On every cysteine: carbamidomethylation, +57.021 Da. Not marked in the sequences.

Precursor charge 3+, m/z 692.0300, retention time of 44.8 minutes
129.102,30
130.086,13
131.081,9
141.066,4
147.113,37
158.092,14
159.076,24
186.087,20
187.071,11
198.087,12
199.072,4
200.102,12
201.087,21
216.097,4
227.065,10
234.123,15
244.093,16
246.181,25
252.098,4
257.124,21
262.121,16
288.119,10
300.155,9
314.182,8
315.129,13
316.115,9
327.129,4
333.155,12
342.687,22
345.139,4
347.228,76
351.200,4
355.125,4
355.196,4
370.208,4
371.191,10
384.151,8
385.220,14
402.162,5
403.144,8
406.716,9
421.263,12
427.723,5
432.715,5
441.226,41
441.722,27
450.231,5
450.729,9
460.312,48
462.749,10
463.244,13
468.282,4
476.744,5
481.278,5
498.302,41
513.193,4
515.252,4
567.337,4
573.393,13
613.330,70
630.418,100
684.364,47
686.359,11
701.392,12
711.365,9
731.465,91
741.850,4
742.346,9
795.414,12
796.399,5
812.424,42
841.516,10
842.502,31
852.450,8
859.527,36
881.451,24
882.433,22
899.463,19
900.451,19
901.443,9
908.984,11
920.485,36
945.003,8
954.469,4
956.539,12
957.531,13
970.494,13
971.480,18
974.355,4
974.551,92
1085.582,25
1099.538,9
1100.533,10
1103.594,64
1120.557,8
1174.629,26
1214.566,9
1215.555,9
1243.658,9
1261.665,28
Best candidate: KNAALDAQSAEDQTGLLTVK as its M+1 isotope 90%
Chemical formula: C87H149N25O33
Explained intensity: 83%
From protein: Zinc finger protein with KRAB and SCAN domains 4 (ZKSCAN4, Q969J2)
Protein's organism: Homo sapiens
Measured neutral mass: 2073.068 Da (M+1 peak)
Peak annotations: 129.102 = y1-H2O, 130.086 = y1-NH3, 131.081 = int(SA-CO), 141.066 = int(SA-H2O), 147.113 = y1, 158.092 = int(NA-CO), 159.076 = int(SA), 186.087 = int(NA), 187.071 = int(DA), 198.087 = int(QS-H2O), 200.102 = int(AQ), 201.087 = int(AE), 216.097 = int(QS), 244.093 = int(DQ), 246.181 = y2, 257.124 = int(NAA), 288.119 = int(SAE), 300.155 = int(ALD), 314.182 = b3, 315.129 = int(DAQ), 316.115 = int(AED), 327.129 = int(DQT-H2O), 342.687 = b7^2, 345.139 = int(DQT), 347.228 = y3, 370.208 = int(NAAL), 371.191 = int(AALD), 385.220 = b4, 402.162 = int(DAQS), 403.144 = int(SAED), 406.716 = b8^2, 421.263 = y8-H2O^2, 441.226 = b9-H2O^2, 441.722 = b9-NH3^2, 450.231 = b9^2, 450.729 = b9^2+i, 460.312 = y4, 476.744 = b10-H2O^2, 481.278 = b5-NH3, 498.302 = b5, 573.393 = y5, 613.330 = b6, 630.418 = y6, 684.364 = b7, 686.359 = y13-H2O^2, 731.465 = y7, 741.850 = b15-H2O^2, 742.346 = b15-H2O^2+i, 812.424 = b8, 841.516 = y8-H2O, 842.502 = y8-NH3, 859.527 = y8, 881.451 = b9-H2O, 882.433 = b9-NH3, 899.463 = b9, 956.539 = y9-H2O, 957.531 = y9-NH3, 970.494 = b10, 974.551 = y9, 1085.582 = y10-H2O, 1099.538 = b11, 1100.533 = b11+i, 1103.594 = y10, 1174.629 = y11, 1214.566 = b12, 1243.658 = y12-H2O, 1261.665 = y12

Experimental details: Organism: Homo sapiens. Digest: trypsin. Fragmentation method: HCD.